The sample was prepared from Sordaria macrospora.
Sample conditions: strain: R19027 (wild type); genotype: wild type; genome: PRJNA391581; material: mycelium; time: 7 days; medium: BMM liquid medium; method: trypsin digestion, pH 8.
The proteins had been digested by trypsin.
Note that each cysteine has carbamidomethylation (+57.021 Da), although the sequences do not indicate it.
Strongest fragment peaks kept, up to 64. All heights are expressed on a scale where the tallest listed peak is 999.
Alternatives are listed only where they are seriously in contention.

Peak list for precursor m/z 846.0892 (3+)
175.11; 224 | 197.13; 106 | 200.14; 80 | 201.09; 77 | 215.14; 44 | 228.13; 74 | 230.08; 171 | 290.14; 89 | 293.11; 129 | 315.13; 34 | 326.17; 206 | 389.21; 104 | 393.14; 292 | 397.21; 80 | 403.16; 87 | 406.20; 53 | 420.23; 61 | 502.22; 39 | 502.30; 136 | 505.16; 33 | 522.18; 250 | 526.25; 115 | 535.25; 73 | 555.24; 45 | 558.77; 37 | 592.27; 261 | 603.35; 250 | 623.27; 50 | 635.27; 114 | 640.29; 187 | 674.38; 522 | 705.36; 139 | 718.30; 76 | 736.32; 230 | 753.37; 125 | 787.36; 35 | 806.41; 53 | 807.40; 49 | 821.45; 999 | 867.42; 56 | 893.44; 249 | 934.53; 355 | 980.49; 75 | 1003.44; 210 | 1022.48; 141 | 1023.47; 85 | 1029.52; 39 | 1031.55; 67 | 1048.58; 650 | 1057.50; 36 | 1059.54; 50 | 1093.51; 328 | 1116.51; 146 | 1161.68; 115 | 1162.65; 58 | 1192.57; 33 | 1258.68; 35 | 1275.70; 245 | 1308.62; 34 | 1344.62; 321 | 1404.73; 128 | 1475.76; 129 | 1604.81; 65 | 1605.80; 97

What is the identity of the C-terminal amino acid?
R = arginine.

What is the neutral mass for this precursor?
Applying (m/z − 1.00728) × 3 yields 2535.246 Da.

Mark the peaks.
y2 +DR (290.14), y3 +V (389.21), y4 +L (502.30), y5 +T (603.35), y6 +A (674.38), y7 +F (821.45), y8 +L (934.53), y9 +N (1048.58), y11 +NI (1275.70), y12 +E (1404.73), y13 +A (1475.76), y14 +E (1604.81), b2 +ND (230.08), b3 +Y (393.14), b4 +E (522.18), b5 +L (635.27), b6 +T (736.32), y9-NH3 (1031.55), y11-NH3 (1258.68), b4-NH3 (505.16), b6-H2O (718.30), PV internal (197.13), NI-CO internal (200.14), EA internal (201.09), LT internal (215.14), NI internal (228.13), YE internal (293.11), AEN internal (315.13), PVE internal (326.17), PVEA internal (397.21), YEL internal (406.20), PVEAE internal (526.25), PVEAEN internal (640.29), y14 13C (1605.80)

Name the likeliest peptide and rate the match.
{"NDYELTPVEAENINLFATLVDR": "very high"}
Further peaks fit a co-eluting peptide: WEDKDITDLLDVAESTLGDCIK (3+), giving y3 (420.23), y4 (535.25), y5 (592.27), y6 (705.36), b6 (787.36), y7 (806.41), y8 (893.44), b8 (1003.44), y9 (1022.48), y10 (1093.51)